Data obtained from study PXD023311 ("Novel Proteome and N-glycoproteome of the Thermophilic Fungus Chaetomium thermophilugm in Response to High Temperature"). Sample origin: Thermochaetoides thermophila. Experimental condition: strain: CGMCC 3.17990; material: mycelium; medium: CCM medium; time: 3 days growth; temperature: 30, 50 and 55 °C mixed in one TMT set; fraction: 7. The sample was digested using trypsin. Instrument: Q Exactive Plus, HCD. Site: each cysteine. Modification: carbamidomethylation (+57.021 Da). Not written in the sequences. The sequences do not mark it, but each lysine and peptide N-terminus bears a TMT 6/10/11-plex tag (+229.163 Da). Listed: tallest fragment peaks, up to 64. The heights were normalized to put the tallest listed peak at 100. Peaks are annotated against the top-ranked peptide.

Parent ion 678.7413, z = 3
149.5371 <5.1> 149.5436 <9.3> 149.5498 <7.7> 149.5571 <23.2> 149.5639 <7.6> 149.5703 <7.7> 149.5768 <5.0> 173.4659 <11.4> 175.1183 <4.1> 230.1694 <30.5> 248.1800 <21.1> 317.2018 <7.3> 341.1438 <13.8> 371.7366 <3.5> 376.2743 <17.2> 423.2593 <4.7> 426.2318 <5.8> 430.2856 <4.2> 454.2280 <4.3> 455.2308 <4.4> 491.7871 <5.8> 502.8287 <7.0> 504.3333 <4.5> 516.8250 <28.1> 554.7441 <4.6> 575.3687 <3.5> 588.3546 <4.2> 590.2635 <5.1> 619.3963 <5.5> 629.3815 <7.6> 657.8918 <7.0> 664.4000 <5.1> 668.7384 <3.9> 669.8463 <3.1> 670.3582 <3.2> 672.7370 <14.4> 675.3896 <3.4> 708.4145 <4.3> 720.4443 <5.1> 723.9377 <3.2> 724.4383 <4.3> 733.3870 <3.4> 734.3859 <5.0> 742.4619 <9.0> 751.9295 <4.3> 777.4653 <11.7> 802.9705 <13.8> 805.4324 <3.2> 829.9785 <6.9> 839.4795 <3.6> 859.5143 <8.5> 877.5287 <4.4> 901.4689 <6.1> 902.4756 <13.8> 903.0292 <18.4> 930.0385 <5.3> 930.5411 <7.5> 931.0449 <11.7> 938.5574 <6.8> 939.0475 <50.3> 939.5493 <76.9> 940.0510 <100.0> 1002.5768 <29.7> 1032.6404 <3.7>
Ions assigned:
230.17 → intact tag
317.20 → b1
376.27 → y1
430.29 → b2
516.83 → b6^2+
588.35 → b4
619.40 → y4
629.38 → b8^2+
657.89 → b9^2+
672.74 → parent-H2O^3+
675.39 → b5
708.41 → b10^2+
720.44 → y5
723.94 → y10^2+
724.44 → y10^2+ iso1
751.93 → b11^2+
777.47 → y6
802.97 → y12^2+
829.98 → b13^2+
859.51 → y13^2+
1002.58 → y8
1032.64 → b6
Match: SISASKPQGTSGVK
Match confidence: 99%
Other possibilities: none
PTMs: only the fixed ones
Molecular formula: C80[13C]12H159N20[15N]3O27
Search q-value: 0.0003